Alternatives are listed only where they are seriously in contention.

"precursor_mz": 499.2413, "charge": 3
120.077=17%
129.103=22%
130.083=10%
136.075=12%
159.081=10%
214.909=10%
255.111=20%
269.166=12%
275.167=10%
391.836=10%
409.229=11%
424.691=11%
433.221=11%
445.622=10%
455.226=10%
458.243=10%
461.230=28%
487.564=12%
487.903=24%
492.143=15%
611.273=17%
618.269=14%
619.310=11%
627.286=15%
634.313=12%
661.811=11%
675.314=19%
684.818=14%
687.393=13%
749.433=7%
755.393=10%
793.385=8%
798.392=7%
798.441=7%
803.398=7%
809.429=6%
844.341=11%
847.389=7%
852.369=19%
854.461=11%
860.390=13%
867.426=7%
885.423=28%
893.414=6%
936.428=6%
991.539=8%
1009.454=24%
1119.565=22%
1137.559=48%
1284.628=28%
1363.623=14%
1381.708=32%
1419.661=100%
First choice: none found

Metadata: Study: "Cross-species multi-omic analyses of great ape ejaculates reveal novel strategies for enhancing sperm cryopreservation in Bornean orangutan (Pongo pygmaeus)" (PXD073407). Species listed for the study: Pan troglodytes and Pongo pygmaeus. The study asks why a chimpanzee sperm cryopreservation protocol works poorly for Bornean orangutans, comparing the ejaculates of the two species with lipidomics and proteomics. This proteomic dataset profiles sperm cells and seminal plasma from each species. Each sample was separated by SDS-PAGE and cut into four gel slices, which were analysed separately. Sample details: material: sperm cells. The digestion used trypsin. MS/MS acquired on Orbitrap Fusion.